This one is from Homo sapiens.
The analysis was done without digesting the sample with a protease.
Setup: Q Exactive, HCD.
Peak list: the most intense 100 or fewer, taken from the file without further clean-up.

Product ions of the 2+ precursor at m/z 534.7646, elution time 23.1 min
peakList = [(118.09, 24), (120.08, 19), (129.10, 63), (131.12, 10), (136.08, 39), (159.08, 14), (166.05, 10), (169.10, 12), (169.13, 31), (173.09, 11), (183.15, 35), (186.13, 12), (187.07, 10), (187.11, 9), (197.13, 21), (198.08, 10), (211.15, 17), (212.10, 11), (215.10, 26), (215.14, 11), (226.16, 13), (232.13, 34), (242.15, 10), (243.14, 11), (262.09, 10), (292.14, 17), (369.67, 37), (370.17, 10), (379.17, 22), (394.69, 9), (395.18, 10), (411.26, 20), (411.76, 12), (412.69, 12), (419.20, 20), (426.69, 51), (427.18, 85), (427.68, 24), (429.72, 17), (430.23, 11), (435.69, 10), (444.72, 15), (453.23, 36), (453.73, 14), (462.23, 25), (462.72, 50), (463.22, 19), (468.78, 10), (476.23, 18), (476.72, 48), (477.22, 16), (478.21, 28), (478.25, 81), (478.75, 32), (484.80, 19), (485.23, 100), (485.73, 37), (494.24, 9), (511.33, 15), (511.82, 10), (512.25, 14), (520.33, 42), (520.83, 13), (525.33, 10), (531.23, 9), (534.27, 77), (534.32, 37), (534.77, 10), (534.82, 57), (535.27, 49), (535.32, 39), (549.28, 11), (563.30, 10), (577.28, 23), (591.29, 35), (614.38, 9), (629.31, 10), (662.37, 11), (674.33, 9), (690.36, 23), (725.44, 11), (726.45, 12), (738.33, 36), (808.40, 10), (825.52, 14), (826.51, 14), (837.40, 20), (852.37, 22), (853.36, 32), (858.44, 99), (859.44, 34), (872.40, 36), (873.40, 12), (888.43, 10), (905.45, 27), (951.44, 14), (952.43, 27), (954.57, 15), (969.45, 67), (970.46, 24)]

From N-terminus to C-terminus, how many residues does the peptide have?
Residue count: 9.

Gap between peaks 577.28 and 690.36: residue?
Observed difference: 113.08. Matching residue: leucine or isoleucine (L/I). Residue mass: 113.08.

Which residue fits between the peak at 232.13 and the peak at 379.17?
The spacing of 147.04 matches methionine (M) with oxidation, whose residue mass is 147.04.

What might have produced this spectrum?
VPNEHIM(ox)NV
Probability: 99%
Not ruled out: none

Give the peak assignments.
mz,ion
118.09,y1
169.13,a2
197.13,b2
215.10,y2-NH3
232.13,y2
379.17,y3
419.20,b7^2
453.23,y8-CH4SO^2
453.73,y8-CH4SO^2 iso1
476.23,b8^2
476.72,y8-NH3^2
477.22,y8-NH3^2 iso1
478.21,int PNEH
485.23,y8^2
485.73,y8^2 iso1
494.24,int NEHI
534.77,p^2
549.28,a5
577.28,b5
591.29,int PNEHI
629.31,y5
662.37,a6
690.36,b6
738.33,int PNEHIM(ox)
808.40,y7-CH4SO
837.40,b7
872.40,y7
873.40,y7 iso1
905.45,y8-CH4SO
951.44,b8
952.43,y8-NH3
969.45,y8
970.46,y8 iso1

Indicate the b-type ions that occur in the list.
b2, b5, b6, b7 and b8.

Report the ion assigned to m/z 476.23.
m/z 476.23 corresponds to b8^2, i.e. the first 8 residues (VPNEHIMN), charge 2+.

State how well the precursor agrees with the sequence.
Error in ppm: +7.2 (calculated m/z 534.7608).